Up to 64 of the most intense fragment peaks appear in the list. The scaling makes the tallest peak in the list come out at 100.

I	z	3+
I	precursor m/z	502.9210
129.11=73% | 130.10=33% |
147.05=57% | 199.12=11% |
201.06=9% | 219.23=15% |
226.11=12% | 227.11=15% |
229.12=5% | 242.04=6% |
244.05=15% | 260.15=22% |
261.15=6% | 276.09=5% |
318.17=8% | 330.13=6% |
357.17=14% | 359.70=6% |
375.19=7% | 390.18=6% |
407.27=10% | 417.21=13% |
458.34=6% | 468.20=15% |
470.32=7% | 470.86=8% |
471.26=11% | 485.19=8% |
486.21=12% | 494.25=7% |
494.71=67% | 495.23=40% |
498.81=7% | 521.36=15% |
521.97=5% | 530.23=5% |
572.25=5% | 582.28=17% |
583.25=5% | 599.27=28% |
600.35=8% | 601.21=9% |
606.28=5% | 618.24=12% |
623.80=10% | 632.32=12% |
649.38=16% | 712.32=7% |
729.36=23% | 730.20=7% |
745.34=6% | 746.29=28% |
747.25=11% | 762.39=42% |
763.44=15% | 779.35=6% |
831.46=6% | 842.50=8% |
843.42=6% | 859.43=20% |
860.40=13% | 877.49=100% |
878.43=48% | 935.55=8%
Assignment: GGPRGFSCGSAIVGGGK, 99%
Modified residues: none
Elemental formula: C63H103N21O20S
Calculated mass: 1505.7409 Da
Share of listed intensity explained: 28%
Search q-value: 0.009
Protein's organism: Homo sapiens
Ions assigned: 147.05 y1, 318.17 y4, 417.21 y5, 530.23 y6, 601.21 y7, 935.55 y11, 468.20 y11(2+), 572.25 b6, 330.13 b7(2+), 762.39 b8, 623.80 b14(2+), 129.11 y1-H2O, 244.05 y3-NH3, 407.27 b5-H2O, 763.44 b8 isotope

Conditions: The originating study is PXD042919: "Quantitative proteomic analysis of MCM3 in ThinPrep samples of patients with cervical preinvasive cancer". Taxonomy: Homo sapiens. Recorded for this sample: material: cervical cytology cells (ThinPrep liquid-based sample); method: Orbitrap Fusion Lumos, DDA. Protease for the digest: trypsin. Low-resolution MS/MS; allow 0.5 m/z on fragment masses.